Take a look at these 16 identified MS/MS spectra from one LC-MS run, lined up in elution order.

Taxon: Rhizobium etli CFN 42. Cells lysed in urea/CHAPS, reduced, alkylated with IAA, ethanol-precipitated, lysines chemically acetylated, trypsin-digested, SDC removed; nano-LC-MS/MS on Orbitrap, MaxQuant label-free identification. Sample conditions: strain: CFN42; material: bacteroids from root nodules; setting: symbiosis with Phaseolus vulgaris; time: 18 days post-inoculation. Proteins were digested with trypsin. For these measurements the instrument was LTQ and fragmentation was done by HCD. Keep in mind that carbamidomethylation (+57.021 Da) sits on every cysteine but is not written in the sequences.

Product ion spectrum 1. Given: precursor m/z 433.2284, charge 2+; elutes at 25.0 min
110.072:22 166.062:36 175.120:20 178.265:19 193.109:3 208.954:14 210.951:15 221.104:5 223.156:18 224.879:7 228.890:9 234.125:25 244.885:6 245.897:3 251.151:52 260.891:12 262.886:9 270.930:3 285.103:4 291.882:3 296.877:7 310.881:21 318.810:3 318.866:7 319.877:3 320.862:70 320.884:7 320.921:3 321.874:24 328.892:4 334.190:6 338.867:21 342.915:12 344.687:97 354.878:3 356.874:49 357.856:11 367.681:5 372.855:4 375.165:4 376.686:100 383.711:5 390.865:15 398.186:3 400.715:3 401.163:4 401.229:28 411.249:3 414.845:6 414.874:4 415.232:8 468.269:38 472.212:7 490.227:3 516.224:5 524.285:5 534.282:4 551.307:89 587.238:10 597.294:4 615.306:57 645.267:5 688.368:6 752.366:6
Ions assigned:
* 376.686 = y6 2+
* 344.687 = y6-CH4SO 2+
* 551.307 = y5-CH4SO
* 615.306 = y5
* 251.151 = b2
* 468.269 = y4
* 401.229 = precursor-CH4SO 2+
* 110.072 = H immonium
* 175.120 = y1
* 223.156 = a2
* 752.366 = y6
* 688.368 = y6-CH4SO
* 334.190 = b3-CH4SO
* 411.249 = y3
* 398.186 = b3
Rank 1: IHM(ox)GHVR
Estimated probability: 99%
Formula: C36H60N14O9S | Calculated mass: 864.4388 Da | Bonds covered: 5 of 6 | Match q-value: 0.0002

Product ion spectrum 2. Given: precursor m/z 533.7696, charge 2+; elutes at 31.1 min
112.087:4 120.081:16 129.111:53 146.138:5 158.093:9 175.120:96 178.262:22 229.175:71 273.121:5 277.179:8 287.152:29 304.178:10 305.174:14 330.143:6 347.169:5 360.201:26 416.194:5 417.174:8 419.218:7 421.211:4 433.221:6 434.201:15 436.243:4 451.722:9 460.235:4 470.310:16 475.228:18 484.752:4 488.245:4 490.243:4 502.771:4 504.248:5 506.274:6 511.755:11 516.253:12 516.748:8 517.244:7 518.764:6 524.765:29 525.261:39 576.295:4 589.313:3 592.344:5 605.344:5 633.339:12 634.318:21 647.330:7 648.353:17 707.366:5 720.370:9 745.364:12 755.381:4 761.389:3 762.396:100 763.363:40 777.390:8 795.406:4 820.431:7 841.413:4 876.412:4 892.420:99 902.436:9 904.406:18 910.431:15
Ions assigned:
* 892.420 = b8
* 175.120 = y1
* 763.363 = y7
* 525.261 = precursor-NH3 2+
* 524.765 = precursor-H2O 2+
* 287.152 = b2-NH3
* 634.318 = y6
* 120.081 = F immonium
* 434.201 = y4
* 633.339 = b5
* 516.253 = b4-H2O
* 304.178 = b2
* 720.370 = b6
* 451.722 = y8-NH3 2+
* 158.093 = y1-NH3
* 902.436 = y8-NH3
* 417.174 = y4-NH3
* 777.390 = b7
* 517.244 = b4-NH3
* 433.221 = b3
* 330.143 = y3-NH3
* 416.194 = b3-NH3
* 347.169 = y3
* 605.344 = a5
* 273.121 = y2-NH3
* 460.235 = y8 2+
* 112.087 = R-NH3 immonium
Rank 1: FRETVSGDR
Estimated probability: 99%
Formula: C44H71N15O16 | Calculated mass: 1065.5203 Da | Bonds covered: 7 of 8 | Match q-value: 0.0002

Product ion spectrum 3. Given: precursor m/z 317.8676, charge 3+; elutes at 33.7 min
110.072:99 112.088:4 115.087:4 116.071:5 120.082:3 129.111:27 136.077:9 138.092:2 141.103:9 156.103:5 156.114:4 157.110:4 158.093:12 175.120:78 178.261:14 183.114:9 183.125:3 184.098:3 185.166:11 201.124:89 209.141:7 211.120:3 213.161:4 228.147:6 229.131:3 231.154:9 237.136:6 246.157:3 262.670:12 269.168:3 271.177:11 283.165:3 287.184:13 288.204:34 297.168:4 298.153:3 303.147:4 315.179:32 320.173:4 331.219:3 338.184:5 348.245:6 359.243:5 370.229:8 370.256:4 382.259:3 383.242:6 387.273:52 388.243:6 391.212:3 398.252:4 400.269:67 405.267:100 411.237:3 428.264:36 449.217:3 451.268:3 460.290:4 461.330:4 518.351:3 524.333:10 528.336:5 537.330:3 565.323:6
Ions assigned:
* 110.072 = H immonium
* 201.124 = int SL
* 175.120 = y1
* 400.269 = a4
* 387.273 = y3
* 428.264 = b4
* 288.204 = y2
* 315.179 = b3
* 287.184 = a3
* 158.093 = b3 2+
* 262.670 = y4 2+
* 185.166 = int VI-CO
* 271.177 = y2-NH3
* 524.333 = y4
* 183.114 = int SL-H2O
* 209.141 = int HV-CO
* 237.136 = int HV
* 228.147 = b2
* 565.323 = b5
* 338.184 = int SLH
* 112.088 = R-NH3 immonium
* 213.161 = int VI
* 320.173 = int SLH-H2O
* 157.110 = y1-H2O
* 398.252 = y7 2+
* 297.168 = b3-H2O
* 411.237 = b4-NH3
* 298.153 = b3-NH3
* 537.330 = a5
* 211.120 = b2-NH3
* 283.165 = b5 2+
Rank 1: RASLHVIR
Estimated probability: 99%
Formula: C41H74N16O10 | Calculated mass: 950.5774 Da | Bonds covered: 7 of 7 | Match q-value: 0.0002

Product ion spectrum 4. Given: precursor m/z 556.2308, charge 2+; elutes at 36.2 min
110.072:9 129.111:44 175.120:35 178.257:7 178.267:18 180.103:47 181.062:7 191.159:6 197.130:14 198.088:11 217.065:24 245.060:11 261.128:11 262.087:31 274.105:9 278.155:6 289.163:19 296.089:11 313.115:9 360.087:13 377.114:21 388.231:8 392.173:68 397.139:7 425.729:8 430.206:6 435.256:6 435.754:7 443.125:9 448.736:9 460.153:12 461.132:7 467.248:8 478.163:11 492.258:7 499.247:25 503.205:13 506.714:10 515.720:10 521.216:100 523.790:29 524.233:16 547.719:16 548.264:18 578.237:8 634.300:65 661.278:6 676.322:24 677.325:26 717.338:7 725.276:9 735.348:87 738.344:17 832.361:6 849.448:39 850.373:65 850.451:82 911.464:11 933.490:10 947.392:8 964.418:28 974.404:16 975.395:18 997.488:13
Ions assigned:
* 521.216 = y4
* 735.348 = y6
* 392.173 = y3
* 634.300 = y5
* 850.373 = y7
* 175.120 = y1
* 262.087 = b2
* 964.418 = y8
* 377.114 = b3
* 547.719 = precursor-NH3 2+
* 524.233 = precursor-CH4SO 2+
* 503.205 = y4-H2O
* 360.087 = b3-NH3
* 460.153 = b4-H2O
* 478.163 = b4
* 245.060 = b2-NH3
* 198.088 = b2-CH4SO
* 313.115 = b3-CH4SO
* 947.392 = y8-NH3
* 461.132 = b4-NH3
* 717.338 = y6-H2O
* 832.361 = y7-H2O
Rank 1: M(ox)NDTIEGCR
Estimated probability: 99%
Formula: C41H70N14O18S2 | Calculated mass: 1110.4434 Da | Bonds covered: 7 of 8 | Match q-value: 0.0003

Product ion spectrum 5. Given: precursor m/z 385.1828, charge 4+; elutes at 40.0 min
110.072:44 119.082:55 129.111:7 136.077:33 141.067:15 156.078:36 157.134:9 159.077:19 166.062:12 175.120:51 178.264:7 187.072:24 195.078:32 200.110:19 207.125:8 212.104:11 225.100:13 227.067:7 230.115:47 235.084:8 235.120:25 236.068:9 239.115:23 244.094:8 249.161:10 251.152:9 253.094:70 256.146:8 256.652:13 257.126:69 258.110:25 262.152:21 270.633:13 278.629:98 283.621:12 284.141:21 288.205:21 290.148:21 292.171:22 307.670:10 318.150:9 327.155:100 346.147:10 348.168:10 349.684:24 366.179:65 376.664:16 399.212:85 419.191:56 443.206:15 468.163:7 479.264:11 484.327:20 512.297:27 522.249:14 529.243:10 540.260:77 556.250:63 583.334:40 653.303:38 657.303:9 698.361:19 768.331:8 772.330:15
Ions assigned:
* 327.155 = y5 2+
* 278.629 = y4 2+
* 366.179 = b3
* 556.250 = y4
* 419.191 = y3
* 175.120 = y1
* 110.072 = H immonium
* 653.303 = y5
* 136.077 = Y immonium
* 290.148 = y2
* 443.206 = b7 2+
* 479.264 = b4
* 348.168 = b3-H2O
* 529.243 = int DHLY
* 318.150 = y5-H2O 2+
* 768.331 = y6
Rank 1: IDHLYQDPHEDR
Estimated probability: 99%
Formula: C66H96N20O23 | Calculated mass: 1536.6957 Da | Bonds covered: 8 of 11 | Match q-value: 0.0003

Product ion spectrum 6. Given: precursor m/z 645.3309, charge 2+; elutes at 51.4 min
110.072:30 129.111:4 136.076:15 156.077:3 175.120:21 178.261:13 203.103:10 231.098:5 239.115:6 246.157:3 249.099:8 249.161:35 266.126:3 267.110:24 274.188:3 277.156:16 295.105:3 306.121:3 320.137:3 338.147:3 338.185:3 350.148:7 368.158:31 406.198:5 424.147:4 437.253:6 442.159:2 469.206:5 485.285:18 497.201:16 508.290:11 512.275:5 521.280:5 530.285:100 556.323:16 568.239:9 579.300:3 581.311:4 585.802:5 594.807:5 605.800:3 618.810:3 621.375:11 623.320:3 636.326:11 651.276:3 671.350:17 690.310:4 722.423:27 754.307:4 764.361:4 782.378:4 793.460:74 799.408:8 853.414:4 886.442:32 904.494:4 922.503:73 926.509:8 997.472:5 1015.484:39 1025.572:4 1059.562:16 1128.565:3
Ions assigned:
* 530.285 = y9 2+
* 793.460 = y7
* 922.503 = y8
* 368.158 = b3
* 110.072 = H immonium
* 722.423 = y6
* 267.110 = int EH
* 175.120 = y1
* 1059.562 = y9
* 497.201 = b4
* 136.076 = Y immonium
* 508.290 = y4
* 621.375 = y5
* 636.326 = precursor-H2O 2+
* 203.103 = a2
* 568.239 = b5
* 249.099 = int EH-H2O
* 350.148 = b3-H2O
* 239.115 = int EH-CO
* 437.253 = y3
* 231.098 = b2
* 469.206 = a4
* 585.802 = y10-H2O 2+
* 521.280 = y9-H2O 2+
* 594.807 = y10 2+
* 904.494 = y8-H2O
* 764.361 = b7-H2O
* 853.414 = b8
* 782.378 = b7
* 274.188 = y2
* 320.137 = int HEA-H2O
* 338.147 = int HEA
* 651.276 = b6-H2O
Rank 1: TEHEATLAYVR
Estimated probability: 99%
Formula: C56H88N16O19 | Calculated mass: 1288.6412 Da | Bonds covered: 10 of 10 | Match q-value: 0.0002
Apparently also in the isolation window: YLESQDAPAAAR, charge 2, m/z 646.32; its peaks: y2 246.157, b2 277.156, b3 406.198, y5 485.285, y6 556.323, y7 671.350, y8 799.408, y9 886.442, y10 1015.484, y11 1128.565

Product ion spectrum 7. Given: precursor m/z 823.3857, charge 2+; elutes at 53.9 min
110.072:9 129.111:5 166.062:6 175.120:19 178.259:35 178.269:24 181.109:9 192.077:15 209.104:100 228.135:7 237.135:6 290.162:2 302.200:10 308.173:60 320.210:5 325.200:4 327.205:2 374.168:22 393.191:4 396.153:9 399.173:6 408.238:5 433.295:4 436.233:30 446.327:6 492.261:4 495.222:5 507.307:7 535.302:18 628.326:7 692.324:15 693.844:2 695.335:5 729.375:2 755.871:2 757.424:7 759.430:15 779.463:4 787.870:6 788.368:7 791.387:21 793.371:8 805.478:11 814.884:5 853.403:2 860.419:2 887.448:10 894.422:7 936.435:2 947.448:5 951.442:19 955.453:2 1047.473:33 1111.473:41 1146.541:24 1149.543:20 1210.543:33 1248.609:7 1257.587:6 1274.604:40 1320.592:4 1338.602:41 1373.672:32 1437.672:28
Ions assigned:
* 209.104 = b2
* 308.173 = b3
* 1338.602 = y11
* 1111.473 = y9
* 1274.604 = y11-CH4SO
* 1210.543 = y10
* 1047.473 = y9-CH4SO
* 1373.672 = y12-CH4SO
* 436.233 = b4
* 1437.672 = y12
* 1146.541 = y10-CH4SO
* 791.387 = precursor-CH4SO 2+
* 175.120 = y1
* 951.442 = y8
* 535.302 = b5
* 692.324 = y5
* 887.448 = y8-CH4SO
* 110.072 = H immonium
* 181.109 = a2
* 793.371 = y6
* 628.326 = y5-CH4SO
* 228.135 = int VQ
* 507.307 = a5
* 894.422 = y7
* 788.368 = y13 2+ M+1
* 237.135 = int HV
* 787.870 = y13 2+
* 408.238 = a4
* 695.335 = b6
* 1320.592 = y11-H2O
* 755.871 = y13-CH4SO 2+
* 729.375 = y6-CH4SO
* 290.162 = b3-H2O
* 936.435 = b9-H2O
* 327.205 = int VQV
* 853.403 = b8
Rank 1: AHVQVCGTTPCM(ox)LR
Estimated probability: 99%
Formula: C66H112N22O21S3 | Calculated mass: 1644.7535 Da | Bonds covered: 10 of 13 | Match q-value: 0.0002

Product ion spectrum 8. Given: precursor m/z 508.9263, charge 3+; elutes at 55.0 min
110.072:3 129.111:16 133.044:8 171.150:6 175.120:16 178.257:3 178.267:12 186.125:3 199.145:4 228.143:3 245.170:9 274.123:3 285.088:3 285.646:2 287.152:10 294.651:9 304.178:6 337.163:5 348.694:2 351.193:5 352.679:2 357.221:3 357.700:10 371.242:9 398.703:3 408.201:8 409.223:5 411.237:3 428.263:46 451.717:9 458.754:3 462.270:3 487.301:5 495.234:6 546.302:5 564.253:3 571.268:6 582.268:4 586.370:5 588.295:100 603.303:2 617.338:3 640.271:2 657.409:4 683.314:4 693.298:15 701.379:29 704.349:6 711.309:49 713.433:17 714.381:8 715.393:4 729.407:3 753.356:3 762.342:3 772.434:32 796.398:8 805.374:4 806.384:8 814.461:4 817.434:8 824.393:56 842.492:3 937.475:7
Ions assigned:
* 588.295 = y5
* 824.393 = b9
* 711.309 = b8
* 428.263 = y4
* 701.379 = y6
* 175.120 = y1
* 693.298 = b8-H2O
* 294.651 = y5 2+
* 371.242 = y3
* 408.201 = b5
* 133.044 = C(cam) immonium
* 796.398 = a9
* 806.384 = b9-H2O
* 937.475 = b10
* 571.268 = y5-NH3
* 495.234 = b6
* 337.163 = b4
* 351.193 = y6 2+
* 582.268 = b7
* 683.314 = a8
* 814.461 = y7
* 186.125 = y3 2+
* 411.237 = y4-NH3
* 564.253 = b7-H2O
* 110.072 = H immonium
* 274.123 = int IC
Rank 1: AAGHASSEIICGPVR
Estimated probability: 99%
Formula: C63H105N21O21S | Calculated mass: 1523.7515 Da | Bonds covered: 10 of 14 | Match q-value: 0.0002

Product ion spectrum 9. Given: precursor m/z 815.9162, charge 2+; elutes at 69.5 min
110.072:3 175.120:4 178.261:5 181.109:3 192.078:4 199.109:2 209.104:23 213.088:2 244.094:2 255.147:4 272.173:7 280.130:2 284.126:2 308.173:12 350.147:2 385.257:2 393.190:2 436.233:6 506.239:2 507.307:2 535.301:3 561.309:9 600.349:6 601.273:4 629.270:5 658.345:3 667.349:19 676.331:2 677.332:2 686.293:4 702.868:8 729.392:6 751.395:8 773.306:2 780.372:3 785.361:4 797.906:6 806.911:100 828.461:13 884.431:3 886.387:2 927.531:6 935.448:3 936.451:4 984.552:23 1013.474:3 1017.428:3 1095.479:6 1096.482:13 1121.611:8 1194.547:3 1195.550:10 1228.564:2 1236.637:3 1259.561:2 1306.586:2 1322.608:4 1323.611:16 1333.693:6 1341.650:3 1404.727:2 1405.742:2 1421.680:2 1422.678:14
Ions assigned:
* 806.911 = precursor-H2O 2+
* 984.552 = y9
* 667.349 = y12 2+
* 828.461 = y7
* 561.309 = y10 2+
* 702.868 = y13 2+
* 1121.611 = y10
* 751.395 = y14 2+
* 272.173 = y2
* 1333.693 = y12
* 729.392 = y6
* 600.349 = y5
* 927.531 = y8
* 629.270 = b6-H2O
* 785.361 = b8-H2O
* 686.293 = b7-H2O
* 255.147 = y2-NH3
* 175.120 = y1
* 1013.474 = b10-H2O
* 1236.637 = y11
* 658.345 = y12-H2O 2+
* 884.431 = b9-H2O
* 110.072 = H immonium
* 1341.650 = b13-H2O
* 1228.564 = b12-H2O
* 284.126 = int APD
* 213.088 = int PD
* 385.257 = y3
* 199.109 = a2
* 280.130 = b3-H2O
* 506.239 = int PDHGV
* 1405.742 = y13 M+1
* 350.147 = int PDH
* 1404.727 = y13
Rank 1: EPAPDHGVVESQLPR
Estimated probability: 99%
Formula: C70H111N21O24 | Calculated mass: 1629.8111 Da | Bonds covered: 13 of 14 | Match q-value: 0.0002
Apparently also in the isolation window: AHVQVCGTTPCMLR, charge 2, m/z 815.39; its peaks: b2 209.104, b3 308.173, b4 436.233, b5 535.301, y5 676.331, y8 935.448, y9 1095.479, y10 1194.547, y11 1322.608, y12 1421.680

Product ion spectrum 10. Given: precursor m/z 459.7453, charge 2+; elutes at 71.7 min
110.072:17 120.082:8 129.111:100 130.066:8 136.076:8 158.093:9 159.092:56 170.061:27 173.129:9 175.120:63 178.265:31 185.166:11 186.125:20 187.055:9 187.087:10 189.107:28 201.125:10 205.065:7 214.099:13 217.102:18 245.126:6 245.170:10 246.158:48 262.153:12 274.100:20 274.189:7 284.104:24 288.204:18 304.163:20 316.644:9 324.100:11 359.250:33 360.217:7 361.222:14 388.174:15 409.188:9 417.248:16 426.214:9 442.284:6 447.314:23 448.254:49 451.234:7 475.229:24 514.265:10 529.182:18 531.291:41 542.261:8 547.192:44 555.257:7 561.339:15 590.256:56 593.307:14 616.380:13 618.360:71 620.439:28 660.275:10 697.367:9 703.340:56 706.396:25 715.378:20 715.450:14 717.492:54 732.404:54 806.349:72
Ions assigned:
* 618.360 = y6
* 175.120 = y1
* 159.092 = W immonium
* 732.404 = y7
* 448.254 = y4
* 284.104 = b2-NH3
* 715.378 = y7-NH3
* 561.339 = y5
* 361.222 = y3
* 262.153 = y2
* 158.093 = y1-NH3
* 451.234 = precursor-NH3 2+
* 245.126 = y2-NH3
Rank 1: WNGLSVSR
Estimated probability: 99%
Formula: C40H63N13O12 | Calculated mass: 917.4719 Da | Bonds covered: 7 of 7 | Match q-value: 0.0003

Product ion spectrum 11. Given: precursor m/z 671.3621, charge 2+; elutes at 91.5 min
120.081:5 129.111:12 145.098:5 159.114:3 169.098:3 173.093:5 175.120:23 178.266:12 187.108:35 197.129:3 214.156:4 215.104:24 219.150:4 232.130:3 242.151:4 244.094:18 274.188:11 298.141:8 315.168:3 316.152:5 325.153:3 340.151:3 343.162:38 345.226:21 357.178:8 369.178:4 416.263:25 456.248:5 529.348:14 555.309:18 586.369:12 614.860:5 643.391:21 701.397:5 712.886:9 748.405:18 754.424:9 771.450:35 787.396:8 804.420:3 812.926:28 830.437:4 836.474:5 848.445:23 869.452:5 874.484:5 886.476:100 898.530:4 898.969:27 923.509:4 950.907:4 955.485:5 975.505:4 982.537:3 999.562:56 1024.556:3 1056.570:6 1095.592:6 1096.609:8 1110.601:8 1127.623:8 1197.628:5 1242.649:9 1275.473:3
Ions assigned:
* 886.476 = y8
* 999.562 = y9
* 343.162 = b3
* 187.108 = a2
* 771.450 = y7
* 416.263 = y4
* 215.104 = b2
* 175.120 = y1
* 643.391 = y6
* 345.226 = y3
* 244.094 = int DQ
* 555.309 = y10-H2O 2+
* 529.348 = y5
* 274.188 = y2
* 1242.649 = y11
* 754.424 = y7-NH3
* 1127.623 = y10
* 1110.601 = y10-NH3
* 357.178 = int DQL
* 869.452 = y8-NH3
* 456.248 = b4
* 214.156 = int QL-CO
* 242.151 = int QL
* 982.537 = y9-NH3
* 315.168 = a3
* 325.153 = b3-H2O
Rank 1: VDQLDQNLAAVR
Estimated probability: 99%
Formula: C56H96N18O20 | Calculated mass: 1340.7048 Da | Bonds covered: 11 of 11 | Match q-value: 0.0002

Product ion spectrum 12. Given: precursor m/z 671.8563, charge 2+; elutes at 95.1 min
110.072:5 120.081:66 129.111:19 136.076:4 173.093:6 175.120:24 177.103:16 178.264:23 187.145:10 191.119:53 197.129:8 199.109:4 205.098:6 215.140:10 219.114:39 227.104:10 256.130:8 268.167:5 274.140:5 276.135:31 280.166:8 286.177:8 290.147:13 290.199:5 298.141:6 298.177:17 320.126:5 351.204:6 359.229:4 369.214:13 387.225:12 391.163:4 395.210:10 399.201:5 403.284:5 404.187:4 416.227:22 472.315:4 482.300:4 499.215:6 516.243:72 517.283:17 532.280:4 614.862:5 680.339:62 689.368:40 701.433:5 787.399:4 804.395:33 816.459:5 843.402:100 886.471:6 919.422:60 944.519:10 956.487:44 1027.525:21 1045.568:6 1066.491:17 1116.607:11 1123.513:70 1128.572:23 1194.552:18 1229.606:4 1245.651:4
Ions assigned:
* 843.402 = y7
* 680.339 = y6
* 956.487 = y8
* 175.120 = y1
* 1128.572 = y10
* 416.227 = y4
* 1027.525 = y9
* 298.177 = b3-H2O
* 369.214 = b4-H2O
* 387.225 = b4
* 187.145 = a2
* 215.140 = b2
* 197.129 = b2-H2O
* 256.130 = int TTA-H2O
* 286.177 = int TAL
* 274.140 = int TTA
* 268.167 = int TAL-H2O
* 399.201 = y4-NH3
* 359.229 = a4
* 482.300 = b5-H2O
* 136.076 = Y immonium
Rank 1: LTTALYYTPSGR
Estimated probability: 99%
Formula: C61H95N15O19 | Calculated mass: 1341.6929 Da | Bonds covered: 7 of 11 | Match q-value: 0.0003

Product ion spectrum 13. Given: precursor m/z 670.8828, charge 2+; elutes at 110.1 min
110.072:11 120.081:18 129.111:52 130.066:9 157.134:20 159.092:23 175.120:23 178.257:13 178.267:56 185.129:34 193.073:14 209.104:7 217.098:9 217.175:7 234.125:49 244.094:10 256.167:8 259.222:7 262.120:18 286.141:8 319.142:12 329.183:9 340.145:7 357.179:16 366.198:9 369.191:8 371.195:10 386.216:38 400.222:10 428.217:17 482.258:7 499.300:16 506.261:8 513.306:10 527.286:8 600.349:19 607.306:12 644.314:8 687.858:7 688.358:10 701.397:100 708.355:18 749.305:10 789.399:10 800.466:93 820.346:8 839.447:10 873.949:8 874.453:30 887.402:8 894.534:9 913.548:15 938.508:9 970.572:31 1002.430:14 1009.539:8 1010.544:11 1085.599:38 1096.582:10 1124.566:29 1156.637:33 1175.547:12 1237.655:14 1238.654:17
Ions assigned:
* 701.397 = y6
* 800.466 = y7
* 386.216 = y3
* 1085.599 = y10
* 185.129 = b2
* 1156.637 = y11
* 970.572 = y9
* 175.120 = y1
* 157.134 = a2
* 600.349 = y5
* 428.217 = b5
* 357.179 = int ADGL
* 499.300 = y4
* 913.548 = y8
* 371.195 = b4
* 400.222 = a5
* 244.094 = int ADG
* 286.141 = int DGL
* 256.167 = b3
* 369.191 = y3-NH3
Rank 1: LAADGLVTTLPNR
Estimated probability: 99%
Formula: C58H101N17O19 | Calculated mass: 1339.7460 Da | Bonds covered: 10 of 12 | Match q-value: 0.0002

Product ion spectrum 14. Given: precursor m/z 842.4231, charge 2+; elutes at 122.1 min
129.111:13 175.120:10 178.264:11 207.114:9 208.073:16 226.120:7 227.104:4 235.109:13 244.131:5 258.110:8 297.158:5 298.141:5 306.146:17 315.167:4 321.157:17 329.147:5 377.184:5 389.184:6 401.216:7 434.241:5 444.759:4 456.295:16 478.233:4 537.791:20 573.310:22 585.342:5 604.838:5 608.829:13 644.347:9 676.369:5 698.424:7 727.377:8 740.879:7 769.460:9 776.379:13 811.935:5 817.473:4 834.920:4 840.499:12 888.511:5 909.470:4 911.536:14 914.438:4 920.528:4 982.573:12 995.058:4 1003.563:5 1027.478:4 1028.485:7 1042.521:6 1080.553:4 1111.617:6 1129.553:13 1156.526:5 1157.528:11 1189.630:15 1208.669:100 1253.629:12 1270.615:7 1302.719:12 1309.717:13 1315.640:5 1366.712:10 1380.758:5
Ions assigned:
* 776.379 = y6
* 175.120 = y1
* 401.216 = y3
* 1156.526 = y9
* 1027.478 = y8
Rank 1: FGPLLENHPMFPER
Estimated probability: 90%
Formula: C78H114N20O20S | Calculated mass: 1682.8239 Da | Bonds covered: 5 of 13 | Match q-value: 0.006

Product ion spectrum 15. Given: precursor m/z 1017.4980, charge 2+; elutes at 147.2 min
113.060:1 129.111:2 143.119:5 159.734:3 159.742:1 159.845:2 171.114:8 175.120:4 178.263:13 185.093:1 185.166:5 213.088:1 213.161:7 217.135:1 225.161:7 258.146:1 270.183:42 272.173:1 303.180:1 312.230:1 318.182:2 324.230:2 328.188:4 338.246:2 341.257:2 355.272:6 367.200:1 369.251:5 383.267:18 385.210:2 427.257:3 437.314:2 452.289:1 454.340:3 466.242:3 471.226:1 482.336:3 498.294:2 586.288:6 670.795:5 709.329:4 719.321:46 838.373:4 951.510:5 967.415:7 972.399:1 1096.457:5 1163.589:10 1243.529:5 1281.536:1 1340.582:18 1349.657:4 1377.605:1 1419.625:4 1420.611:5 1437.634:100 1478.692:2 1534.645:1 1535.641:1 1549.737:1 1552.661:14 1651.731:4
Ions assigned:
* 1437.634 = y11
* 719.321 = y11 2+
* 270.183 = b3
* 1340.582 = y10
* 383.267 = b4
* 1552.661 = y12
* 171.114 = b2
* 213.161 = int IV
* 967.415 = y7
* 355.272 = a4
* 1420.611 = y11-NH3
* 670.795 = y10 2+
* 1243.529 = y9
* 1096.457 = y8
* 143.119 = a2
* 185.166 = int IV-CO
* 709.329 = y5
* 328.188 = int LVD
* 838.373 = y6
* 175.120 = y1
* 1419.625 = y11-H2O
* 1651.731 = y13
* 466.242 = y3
* 482.336 = b5
* 454.340 = a5
* 427.257 = int VLVD
* 1535.641 = y12-NH3
* 303.180 = y2
* 1534.645 = y12-H2O
* 471.226 = int PPFE
* 185.093 = int DP-CO
* 213.088 = int DP
* 312.230 = int VLV
Rank 1: GIVLVDPPFEEENEYQR
Estimated probability: 99%
Formula: C91H136N22O31 | Calculated mass: 2032.9742 Da | Bonds covered: 14 of 16 | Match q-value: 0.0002

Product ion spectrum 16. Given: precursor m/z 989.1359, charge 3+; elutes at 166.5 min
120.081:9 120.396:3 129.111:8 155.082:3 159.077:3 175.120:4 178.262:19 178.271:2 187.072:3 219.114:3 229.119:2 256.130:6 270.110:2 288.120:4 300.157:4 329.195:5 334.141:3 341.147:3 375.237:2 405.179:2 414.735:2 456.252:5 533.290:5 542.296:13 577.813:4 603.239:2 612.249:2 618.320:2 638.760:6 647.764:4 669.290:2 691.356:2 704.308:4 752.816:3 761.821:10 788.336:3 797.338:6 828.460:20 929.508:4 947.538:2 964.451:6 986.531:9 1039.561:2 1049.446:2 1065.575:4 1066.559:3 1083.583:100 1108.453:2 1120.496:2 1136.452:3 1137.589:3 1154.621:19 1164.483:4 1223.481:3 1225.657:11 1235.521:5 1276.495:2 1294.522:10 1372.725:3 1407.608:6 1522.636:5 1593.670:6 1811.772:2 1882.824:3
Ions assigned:
* 1083.583 = y10
* 828.460 = y7
* 1154.621 = y11
* 542.296 = y10 2+
* 1225.657 = y12
* 761.821 = b14 2+
* 1294.522 = b12
* 120.081 = F immonium
* 986.531 = y9
* 797.338 = b15 2+
* 1593.670 = b15
* 1407.608 = b13
* 256.130 = int PGT
* 638.760 = b12-H2O 2+
* 533.290 = y10-H2O 2+
* 456.252 = y8-H2O 2+
* 1522.636 = b14
* 288.120 = b3
* 929.508 = y8
* 300.157 = int AID
* 175.120 = y1
* 647.764 = b12 2+
* 704.308 = b13 2+
* 577.813 = y11 2+
* 1065.575 = y10-H2O
* 788.336 = b15-H2O 2+
* 1882.824 = b18
* 334.141 = int DAF
* 1066.559 = y10-NH3
* 1223.481 = b11
* 155.082 = int PG
* 219.114 = int AF
* 752.816 = b14-H2O 2+
* 1137.589 = y11-NH3
* 159.077 = a2
* 187.072 = b2
* 341.147 = b4-H2O
* 1136.452 = b10
* 1372.725 = y13
* 375.237 = y3
* 270.110 = b3-H2O
* 618.320 = y5
* 414.735 = y7 2+
* 612.249 = b11 2+
* 405.179 = int DAFA
* 1108.453 = a10
* 603.239 = b11-H2O 2+
* 229.119 = int ID
* 1811.772 = b17
Rank 1: DATADDEDRFSAIDAFAAPGTPLNESLR
Estimated probability: 99%
Formula: C126H193N35O48 | Calculated mass: 2964.3737 Da | Bonds covered: 17 of 27 | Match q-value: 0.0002